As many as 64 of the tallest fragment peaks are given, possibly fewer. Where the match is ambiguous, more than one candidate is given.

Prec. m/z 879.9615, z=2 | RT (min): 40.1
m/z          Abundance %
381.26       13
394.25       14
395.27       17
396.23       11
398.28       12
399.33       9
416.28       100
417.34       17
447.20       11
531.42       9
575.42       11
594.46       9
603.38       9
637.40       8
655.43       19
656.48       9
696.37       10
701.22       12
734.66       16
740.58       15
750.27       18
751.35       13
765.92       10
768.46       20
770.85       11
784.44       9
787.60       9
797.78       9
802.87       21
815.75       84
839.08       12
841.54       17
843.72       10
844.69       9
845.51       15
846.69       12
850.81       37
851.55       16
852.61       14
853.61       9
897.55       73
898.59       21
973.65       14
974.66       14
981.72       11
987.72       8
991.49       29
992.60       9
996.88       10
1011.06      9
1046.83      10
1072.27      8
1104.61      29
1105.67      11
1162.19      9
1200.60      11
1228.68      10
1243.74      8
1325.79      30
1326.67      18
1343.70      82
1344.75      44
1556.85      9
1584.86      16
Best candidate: ELQQRLEPYADQLR (prob. 0.99)
Mods: none; Formula: C76H123N23O25; Monoisotopic mass: 1757.9060 Da; Mass error: +1.4 ppm; Cleavages seen: 7 of 13; Taxon: Homo sapiens; Stretches of unproven order: L2-R5, P8-A10, Q12-L13
Peak assignments: 398.28 y3-H2O; 416.28 y3; 417.34 y3 isotope; 531.42 y4; 637.40 b5-H2O; 655.43 b5; 656.48 b5 isotope; 768.46 b6; 815.75 y13²⁺; 897.55 b7; 898.59 b7 isotope; 991.49 y8; 992.60 y8 isotope; 1104.61 y9; 1105.67 y9 isotope; 1228.68 b10; 1343.70 b11; 1344.75 b11 isotope; 1556.85 a13; 1584.86 b13

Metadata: In terms of species, the sample is from Homo sapiens. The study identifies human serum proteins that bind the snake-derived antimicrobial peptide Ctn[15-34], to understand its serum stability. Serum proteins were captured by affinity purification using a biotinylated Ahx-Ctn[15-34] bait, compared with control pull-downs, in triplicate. The proteins were cleaved with trypsin. Recorded with CID fragmentation (instrument: LTQ Orbitrap Velos). Fragment m/z values are accurate only to about 0.5.